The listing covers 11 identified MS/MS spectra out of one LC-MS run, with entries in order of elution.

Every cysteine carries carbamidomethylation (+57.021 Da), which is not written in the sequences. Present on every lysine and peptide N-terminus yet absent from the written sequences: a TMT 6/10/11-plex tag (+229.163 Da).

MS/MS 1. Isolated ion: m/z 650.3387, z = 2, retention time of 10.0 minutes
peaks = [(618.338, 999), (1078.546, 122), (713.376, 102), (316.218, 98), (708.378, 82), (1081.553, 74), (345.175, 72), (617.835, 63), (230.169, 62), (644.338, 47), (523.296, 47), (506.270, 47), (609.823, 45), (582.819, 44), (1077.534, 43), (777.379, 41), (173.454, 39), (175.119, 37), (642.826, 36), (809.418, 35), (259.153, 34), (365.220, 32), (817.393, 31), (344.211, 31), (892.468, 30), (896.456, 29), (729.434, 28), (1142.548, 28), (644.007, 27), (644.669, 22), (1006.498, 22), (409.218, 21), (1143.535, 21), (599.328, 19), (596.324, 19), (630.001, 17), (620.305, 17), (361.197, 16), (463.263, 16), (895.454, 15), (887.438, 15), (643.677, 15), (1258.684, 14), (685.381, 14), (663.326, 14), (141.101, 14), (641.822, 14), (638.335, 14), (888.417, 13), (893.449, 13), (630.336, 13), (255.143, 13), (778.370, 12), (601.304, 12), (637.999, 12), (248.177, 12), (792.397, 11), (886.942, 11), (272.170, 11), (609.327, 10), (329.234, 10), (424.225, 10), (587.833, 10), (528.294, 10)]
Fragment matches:
ion	m/z
y1	175.119
y2	272.170
y5	523.296
y7	708.378
y8	809.418
b1	344.211
b4	663.326
b5	777.379
y2-NH3	255.143
y4-NH3	409.218
y5-NH3	506.270
y6-NH3	620.305
y8-NH3	792.397
b3-CH4SO	528.294
b4-CH4SO	599.328
b5-CH4SO	713.376
a1	316.218
precursor-CH4SO²⁺	618.338
precursor-NH3²⁺	641.822
tag ion	230.169
Candidates:
* NM[+15.9949]TANPPGPR (confidence 99%)
Chemical formula: C51[13C]4H91N16[15N]O17S
Matched intensity: 59%
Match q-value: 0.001
Residues the ladder does not order: P6-G8

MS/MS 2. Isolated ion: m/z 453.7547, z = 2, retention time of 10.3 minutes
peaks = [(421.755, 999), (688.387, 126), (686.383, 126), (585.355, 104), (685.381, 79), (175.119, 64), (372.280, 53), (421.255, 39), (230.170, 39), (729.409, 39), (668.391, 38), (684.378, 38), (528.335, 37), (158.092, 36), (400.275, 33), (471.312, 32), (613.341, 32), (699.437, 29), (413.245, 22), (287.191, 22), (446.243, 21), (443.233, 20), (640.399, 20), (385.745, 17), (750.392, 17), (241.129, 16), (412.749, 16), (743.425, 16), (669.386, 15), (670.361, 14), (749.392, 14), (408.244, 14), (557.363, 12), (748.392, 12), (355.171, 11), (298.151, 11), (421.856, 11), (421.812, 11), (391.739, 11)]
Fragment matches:
ion	m/z
y1	175.119
b1	287.191
b2	400.275
b3	471.312
b4	528.335
b5	585.355
y1-NH3	158.092
y5-CH4SO	443.233
b6-CH4SO	668.391
a2	372.280
a5	557.363
precursor-CH4SO²⁺	421.755
tag ion	230.170
Candidates:
* GIAGGM[+15.9949]R (confidence 99%)
Chemical formula: C34[13C]4H68N11[15N]O11S
Matched intensity: 66%
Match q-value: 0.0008
Protein match: Large ribosomal subunit protein uL15c (RPL15, P25873)
Residues the ladder does not order: none

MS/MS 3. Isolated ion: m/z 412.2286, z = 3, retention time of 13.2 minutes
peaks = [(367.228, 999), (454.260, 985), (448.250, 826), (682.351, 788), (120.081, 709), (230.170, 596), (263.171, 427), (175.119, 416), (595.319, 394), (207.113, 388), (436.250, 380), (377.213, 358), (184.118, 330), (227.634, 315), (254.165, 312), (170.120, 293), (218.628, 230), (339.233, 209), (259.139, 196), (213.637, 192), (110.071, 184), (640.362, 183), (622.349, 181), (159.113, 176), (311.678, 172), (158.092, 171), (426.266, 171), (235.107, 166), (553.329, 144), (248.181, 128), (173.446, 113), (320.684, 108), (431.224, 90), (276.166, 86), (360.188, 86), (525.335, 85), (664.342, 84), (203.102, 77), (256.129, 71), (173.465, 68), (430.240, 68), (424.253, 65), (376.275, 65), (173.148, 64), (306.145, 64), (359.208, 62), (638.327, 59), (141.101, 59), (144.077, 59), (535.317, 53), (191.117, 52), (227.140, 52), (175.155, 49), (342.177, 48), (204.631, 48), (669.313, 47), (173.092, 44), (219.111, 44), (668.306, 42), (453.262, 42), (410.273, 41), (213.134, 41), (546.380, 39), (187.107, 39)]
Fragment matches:
ion	m/z
y1	175.119
y2	276.166
y3	377.213
y4	448.250
y5	595.319
y6	682.351
b1	367.228
b1²⁺	184.118
b2	454.260
b2²⁺	227.634
b3	553.329
b4	640.362
b4²⁺	320.684
y1-NH3	158.092
y2-NH3	259.139
y3-NH3	360.188
y4-H2O	430.240
y4-NH3	431.224
y6-H2O	664.342
b2-H2O	436.250
b2-H2O²⁺	218.628
b3-H2O	535.317
b4-H2O	622.349
b4-H2O²⁺	311.678
a1	339.233
a2	426.266
a3	525.335
int(SV-CO)	159.113
int(AT)	173.092
int(SV)	187.107
int(FA-CO)	191.117
int(TT)	203.102
int(SF-CO)	207.113
int(FA)	219.111
int(SF)	235.107
int(SFA)	306.145
imm(H)	110.071
imm(F)	120.081
tag ion	230.170
Candidates:
* HSVSFATTR (confidence 99%)
Chemical formula: C51[13C]4H88N15[15N]O16
Matched intensity: 81%
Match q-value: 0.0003
Residues the ladder does not order: none

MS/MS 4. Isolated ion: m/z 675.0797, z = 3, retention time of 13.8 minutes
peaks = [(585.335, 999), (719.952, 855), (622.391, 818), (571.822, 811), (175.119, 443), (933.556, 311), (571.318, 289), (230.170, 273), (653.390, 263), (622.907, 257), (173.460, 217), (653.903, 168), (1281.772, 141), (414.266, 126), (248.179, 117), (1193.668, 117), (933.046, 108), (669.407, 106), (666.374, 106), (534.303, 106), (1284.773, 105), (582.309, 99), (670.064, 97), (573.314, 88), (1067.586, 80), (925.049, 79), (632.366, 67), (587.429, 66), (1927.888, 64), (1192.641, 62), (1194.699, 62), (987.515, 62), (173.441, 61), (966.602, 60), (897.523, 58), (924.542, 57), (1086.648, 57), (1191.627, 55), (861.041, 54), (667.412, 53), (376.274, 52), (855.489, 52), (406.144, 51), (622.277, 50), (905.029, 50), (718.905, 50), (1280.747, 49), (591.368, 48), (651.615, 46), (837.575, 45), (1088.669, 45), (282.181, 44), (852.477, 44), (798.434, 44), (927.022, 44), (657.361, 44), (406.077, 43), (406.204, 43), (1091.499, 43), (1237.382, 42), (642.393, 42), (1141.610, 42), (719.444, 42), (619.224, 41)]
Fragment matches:
ion	m/z
y1	175.119
y5	585.335
y10²⁺	718.905
b1	587.429
b3	837.575
b4	966.602
b6²⁺	719.952
precursor-NH3³⁺	669.407
int(PAL)	282.181
tag ion	230.170
Candidates:
* KHIEKDPALER (confidence 95%)
Chemical formula: C82[13C]12H158N21[15N]3O24
Matched intensity: 32%
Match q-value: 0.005
Residues the ladder does not order: H2-I3, K5-D6, P7-E10

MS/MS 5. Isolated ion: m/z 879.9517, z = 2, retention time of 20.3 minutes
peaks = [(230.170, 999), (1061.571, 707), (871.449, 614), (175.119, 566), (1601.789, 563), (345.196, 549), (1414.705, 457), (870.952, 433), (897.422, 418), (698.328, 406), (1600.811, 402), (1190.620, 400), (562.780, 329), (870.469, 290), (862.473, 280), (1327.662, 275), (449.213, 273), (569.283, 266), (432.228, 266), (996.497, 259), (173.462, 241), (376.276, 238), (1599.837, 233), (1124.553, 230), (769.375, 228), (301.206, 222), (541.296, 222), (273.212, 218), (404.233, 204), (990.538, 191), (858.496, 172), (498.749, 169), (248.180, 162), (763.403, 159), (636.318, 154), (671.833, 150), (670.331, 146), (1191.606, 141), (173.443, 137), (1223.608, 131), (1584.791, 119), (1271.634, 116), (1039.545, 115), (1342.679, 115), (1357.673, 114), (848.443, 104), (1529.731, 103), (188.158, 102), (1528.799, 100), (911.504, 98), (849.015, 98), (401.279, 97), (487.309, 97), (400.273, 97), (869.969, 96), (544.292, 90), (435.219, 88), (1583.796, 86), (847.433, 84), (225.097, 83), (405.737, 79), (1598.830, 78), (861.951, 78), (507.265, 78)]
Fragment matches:
ion	m/z
y1	175.119
y6	763.403
y7	862.473
y8	990.538
y9	1061.571
y10	1190.620
y11	1327.662
y12	1414.705
b1	345.196
b2	432.228
b3	569.283
b4	698.328
b5	769.375
b6	897.422
b6²⁺	449.213
b7	996.497
b7²⁺	498.749
b8	1124.553
b8²⁺	562.780
b9	1271.634
b9²⁺	636.318
b10	1342.679
b10²⁺	671.833
b12	1584.791
a2	404.233
a3	541.296
a4	670.331
precursor-H2O²⁺	870.952
precursor-NH3²⁺	871.449
int(SH)	225.097
tag ion	230.170
Candidates:
* DSHEAQVQFALER (confidence 99%)
Chemical formula: C73[13C]4H120N21[15N]O25
Matched intensity: 66%
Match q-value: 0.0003
Protein match: Probable methyltransferase PMT2 (At1g26850, B9DFI7)
Residues the ladder does not order: L11-E12

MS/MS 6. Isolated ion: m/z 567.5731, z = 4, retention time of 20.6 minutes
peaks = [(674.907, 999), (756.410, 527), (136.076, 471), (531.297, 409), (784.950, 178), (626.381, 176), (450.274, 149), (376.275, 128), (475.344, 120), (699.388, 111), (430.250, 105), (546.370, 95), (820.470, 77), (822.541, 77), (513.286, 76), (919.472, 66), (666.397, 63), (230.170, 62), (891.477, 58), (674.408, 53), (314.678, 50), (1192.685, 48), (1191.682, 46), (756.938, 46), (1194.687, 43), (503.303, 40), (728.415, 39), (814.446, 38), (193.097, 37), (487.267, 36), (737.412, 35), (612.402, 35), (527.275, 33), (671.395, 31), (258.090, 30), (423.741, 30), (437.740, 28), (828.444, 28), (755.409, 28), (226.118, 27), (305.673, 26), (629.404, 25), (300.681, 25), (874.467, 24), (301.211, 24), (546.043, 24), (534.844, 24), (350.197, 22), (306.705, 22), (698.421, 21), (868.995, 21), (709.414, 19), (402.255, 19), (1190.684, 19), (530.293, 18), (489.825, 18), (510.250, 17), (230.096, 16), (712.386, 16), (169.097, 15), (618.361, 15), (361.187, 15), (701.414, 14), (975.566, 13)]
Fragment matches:
ion	m/z
y1	376.275
y2	475.344
y3	612.402
y3²⁺	306.705
y5	822.541
y6²⁺	489.825
y7²⁺	546.370
y8²⁺	626.381
y9²⁺	674.907
y9³⁺	450.274
y11²⁺	784.950
y12²⁺	820.470
y13²⁺	868.995
b1	301.211
b2	430.250
b3	531.297
b5	699.388
b6	756.410
b7	919.472
b13²⁺	828.444
y9-NH3²⁺	666.397
b3-H2O	513.286
a2	402.255
a3	503.303
a5	671.395
a6	728.415
a7	891.477
int(PA)	169.097
int(PAG)	226.118
int(PC-CO)	230.096
int(PC)	258.090
int(PCIR)	527.275
int(PCIRPI)	737.412
imm(Y)	136.076
tag ion	230.170
Candidates:
* AETPAGYPCIRPIHVK (confidence 99%)
Chemical formula: C97[13C]8H169N25[15N]2O26S
Matched intensity: 84%
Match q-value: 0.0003
Residues the ladder does not order: P12-I13

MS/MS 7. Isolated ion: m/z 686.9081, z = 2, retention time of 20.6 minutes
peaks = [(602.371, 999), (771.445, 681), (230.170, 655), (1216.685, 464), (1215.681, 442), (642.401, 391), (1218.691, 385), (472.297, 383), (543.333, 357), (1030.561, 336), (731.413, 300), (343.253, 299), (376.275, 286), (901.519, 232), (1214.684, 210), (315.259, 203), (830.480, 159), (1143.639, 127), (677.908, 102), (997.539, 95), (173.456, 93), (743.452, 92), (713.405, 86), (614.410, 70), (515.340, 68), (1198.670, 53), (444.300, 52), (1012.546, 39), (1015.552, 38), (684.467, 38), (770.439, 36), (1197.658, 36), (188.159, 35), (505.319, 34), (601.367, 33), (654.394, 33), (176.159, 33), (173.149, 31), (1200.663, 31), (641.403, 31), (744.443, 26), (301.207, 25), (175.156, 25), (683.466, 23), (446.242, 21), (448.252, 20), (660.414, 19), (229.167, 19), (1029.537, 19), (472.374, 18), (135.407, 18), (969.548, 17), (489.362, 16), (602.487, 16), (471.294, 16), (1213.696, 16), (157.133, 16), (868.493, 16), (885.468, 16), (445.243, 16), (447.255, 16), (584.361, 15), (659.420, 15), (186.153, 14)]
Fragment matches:
ion	m/z
y1	376.275
y2	505.319
y3	602.371
y4	731.413
y5	830.480
y6	901.519
y7	1030.561
b1	343.253
b2	472.297
b3	543.333
b4	642.401
b5	771.445
b6	868.493
b7	997.539
y3-H2O	584.361
y4-H2O	713.405
y7-H2O	1012.546
a1	315.259
a2	444.300
a3	515.340
a4	614.410
a5	743.452
a7	969.548
precursor-H2O²⁺	677.908
tag ion	230.170
Candidates:
* IEAVEPEK (confidence 99%)
Chemical formula: C56[13C]8H107N11[15N]2O19
Matched intensity: 70%
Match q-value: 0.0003
Residues the ladder does not order: none

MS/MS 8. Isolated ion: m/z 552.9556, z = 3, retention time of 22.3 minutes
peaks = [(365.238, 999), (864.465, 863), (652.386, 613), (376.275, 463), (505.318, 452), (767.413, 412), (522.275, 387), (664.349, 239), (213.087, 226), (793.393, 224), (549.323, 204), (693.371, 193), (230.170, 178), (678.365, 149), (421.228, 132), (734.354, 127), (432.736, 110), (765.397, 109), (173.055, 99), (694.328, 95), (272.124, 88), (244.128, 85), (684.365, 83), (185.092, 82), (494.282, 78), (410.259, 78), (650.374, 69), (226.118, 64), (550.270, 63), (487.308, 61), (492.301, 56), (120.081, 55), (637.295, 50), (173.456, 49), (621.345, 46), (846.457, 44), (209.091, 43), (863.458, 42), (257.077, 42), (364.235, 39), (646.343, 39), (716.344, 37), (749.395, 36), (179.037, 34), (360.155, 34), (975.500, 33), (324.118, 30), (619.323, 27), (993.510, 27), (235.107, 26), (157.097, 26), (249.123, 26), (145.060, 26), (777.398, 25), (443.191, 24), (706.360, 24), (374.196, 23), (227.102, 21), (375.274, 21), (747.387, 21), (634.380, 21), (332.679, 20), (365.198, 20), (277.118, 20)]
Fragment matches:
ion	m/z
y1	376.275
y2	505.318
y3	652.386
y4	767.413
y5	864.465
y5²⁺	432.736
y6	993.510
b4	664.349
b5	793.393
y2-H2O	487.308
y3-H2O	634.380
y4-H2O	749.395
y5-H2O	846.457
y6-H2O	975.500
y8-H2O²⁺	619.323
b4-H2O	646.343
a5	765.397
int(GV)	157.097
int(PD-CO)	185.092
int(EP-H2O)	209.091
int(PD)	213.087
int(EP)	227.102
int(FE-CO)	249.123
int(FE)	277.118
int(PDF)	360.155
imm(F)	120.081
tag ion	230.170
Candidates:
* DGVYEPDFEK (confidence 99%)
Chemical formula: C70[13C]8H115N13[15N]2O24
Matched intensity: 55%
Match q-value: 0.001
Residues the ladder does not order: D1-Y4

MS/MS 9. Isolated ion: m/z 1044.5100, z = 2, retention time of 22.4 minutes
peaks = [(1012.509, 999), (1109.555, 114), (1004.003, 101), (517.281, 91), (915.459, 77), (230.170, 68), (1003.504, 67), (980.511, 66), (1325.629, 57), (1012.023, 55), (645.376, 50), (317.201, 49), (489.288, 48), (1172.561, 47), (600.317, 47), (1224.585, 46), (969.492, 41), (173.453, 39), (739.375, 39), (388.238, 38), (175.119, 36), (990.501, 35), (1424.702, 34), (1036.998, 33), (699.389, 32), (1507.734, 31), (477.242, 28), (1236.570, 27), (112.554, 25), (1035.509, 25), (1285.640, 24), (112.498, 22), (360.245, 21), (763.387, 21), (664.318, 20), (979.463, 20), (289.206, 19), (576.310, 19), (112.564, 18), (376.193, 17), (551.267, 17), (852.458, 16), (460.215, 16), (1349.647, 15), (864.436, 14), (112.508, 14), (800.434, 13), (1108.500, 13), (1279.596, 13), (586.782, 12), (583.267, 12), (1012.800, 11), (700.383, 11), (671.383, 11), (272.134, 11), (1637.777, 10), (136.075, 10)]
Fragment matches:
ion	m/z
y1	175.119
y3	376.193
y4	477.242
y5	576.310
y6	739.375
y7	852.458
y9	980.511
y10	1109.555
y11	1224.585
y12	1325.629
y13	1424.702
b1	317.201
b2	388.238
b3	517.281
b4	664.318
b5	763.387
b6	864.436
b7	979.463
b8	1108.500
b10	1236.570
b11	1349.647
y2-NH3	272.134
y4-NH3	460.215
y14-CH4SO	1507.734
b4-CH4SO	600.317
b5-CH4SO	699.389
b6-CH4SO	800.434
b7-CH4SO	915.459
b10-CH4SO	1172.561
b11-CH4SO	1285.640
a1	289.206
a2	360.245
a3	489.288
precursor-CH4SO²⁺	1012.509
precursor-H2O²⁺	1035.509
imm(Y)	136.075
tag ion	230.170
Candidates:
* SAEM[+15.9949]VTDEGAIYVTSNR (confidence 99%)
Chemical formula: C84[13C]4H143N22[15N]O33S
Matched intensity: 79%
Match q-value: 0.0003
Residues the ladder does not order: G9-A10, S15-N16

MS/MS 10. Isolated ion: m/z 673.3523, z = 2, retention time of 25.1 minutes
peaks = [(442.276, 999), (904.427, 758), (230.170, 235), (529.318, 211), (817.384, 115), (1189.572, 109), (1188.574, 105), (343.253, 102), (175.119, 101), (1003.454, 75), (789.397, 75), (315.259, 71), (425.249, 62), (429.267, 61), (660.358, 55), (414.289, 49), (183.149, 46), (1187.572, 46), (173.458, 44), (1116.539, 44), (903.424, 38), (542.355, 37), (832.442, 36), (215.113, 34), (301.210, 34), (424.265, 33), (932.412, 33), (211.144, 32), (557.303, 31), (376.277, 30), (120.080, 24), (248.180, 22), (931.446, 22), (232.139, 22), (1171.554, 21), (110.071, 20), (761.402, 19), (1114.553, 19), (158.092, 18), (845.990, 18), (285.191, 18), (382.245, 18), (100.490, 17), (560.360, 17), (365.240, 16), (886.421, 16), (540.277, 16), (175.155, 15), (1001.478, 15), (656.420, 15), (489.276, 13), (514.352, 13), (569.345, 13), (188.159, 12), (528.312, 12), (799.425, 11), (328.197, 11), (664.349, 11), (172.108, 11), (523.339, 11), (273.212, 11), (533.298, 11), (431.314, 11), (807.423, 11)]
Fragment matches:
ion	m/z
y1	175.119
y2	232.139
y4	442.276
y5	557.303
y7	817.384
y8	932.412
y9	1003.454
b1	343.253
b2	414.289
b3	529.318
b4	660.358
b5	789.397
b6	904.427
b7	1001.478
b8	1114.553
y1-NH3	158.092
y2-NH3	215.113
y3-NH3	328.197
y4-H2O	424.265
y4-NH3	425.249
y5-NH3	540.277
b6-H2O	886.421
a1	315.259
a5	761.402
precursor-H2O²⁺	664.349
int(PI-CO)	183.149
int(PI)	211.144
tag ion	230.170
Candidates:
* LADMEDPIGR (confidence 99%)
Chemical formula: C54[13C]4H97N14[15N]O19S
Matched intensity: 77%
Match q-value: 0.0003
Residues the ladder does not order: none

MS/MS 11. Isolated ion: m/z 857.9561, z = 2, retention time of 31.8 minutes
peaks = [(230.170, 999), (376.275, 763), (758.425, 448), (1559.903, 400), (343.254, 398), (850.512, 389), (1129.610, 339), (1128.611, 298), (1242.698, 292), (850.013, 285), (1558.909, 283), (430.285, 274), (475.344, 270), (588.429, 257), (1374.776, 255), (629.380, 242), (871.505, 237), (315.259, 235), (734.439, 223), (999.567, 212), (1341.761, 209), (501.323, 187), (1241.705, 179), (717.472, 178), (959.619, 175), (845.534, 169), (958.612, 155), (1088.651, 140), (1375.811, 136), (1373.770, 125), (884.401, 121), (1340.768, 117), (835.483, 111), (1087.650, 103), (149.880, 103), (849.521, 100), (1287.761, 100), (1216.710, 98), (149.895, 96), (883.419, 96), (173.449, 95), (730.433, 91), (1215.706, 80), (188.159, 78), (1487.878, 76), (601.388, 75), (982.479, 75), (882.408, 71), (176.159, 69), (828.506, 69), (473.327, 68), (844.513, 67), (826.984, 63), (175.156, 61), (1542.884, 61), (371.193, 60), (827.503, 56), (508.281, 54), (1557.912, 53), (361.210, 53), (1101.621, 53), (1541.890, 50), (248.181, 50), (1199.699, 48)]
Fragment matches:
ion	m/z
y1	376.275
y4	734.439
b1	361.210
b2	508.281
b5	882.408
tag ion	230.170
Candidates:
* MFMENVPNFK (confidence 90%)
Chemical formula: C73[13C]8H125N15[15N]2O19S2
Matched intensity: 19%
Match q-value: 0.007
Residues the ladder does not order: M3-N5, P7-F9
Probable co-eluting peptide: LSAQELQELVK, 2+, precursor 858.52. Ions: b2 430.285, y2 475.344, b3 501.323, y3 588.429, b4 629.380, y4 717.472, b5 758.425, y5 845.534, b6 871.505, y6 958.612, b7 999.567, y7 1087.650, b8 1128.611, y8 1215.706, b10 1340.768

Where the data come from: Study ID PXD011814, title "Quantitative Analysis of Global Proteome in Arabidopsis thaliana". Organism(s): Arabidopsis thaliana. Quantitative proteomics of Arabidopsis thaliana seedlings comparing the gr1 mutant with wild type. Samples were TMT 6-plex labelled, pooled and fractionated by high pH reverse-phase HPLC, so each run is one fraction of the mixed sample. Conditions of this sample: material: seedling. The proteins were cleaved with trypsin. Note that the data were acquired on Q Exactive with HCD fragmentation.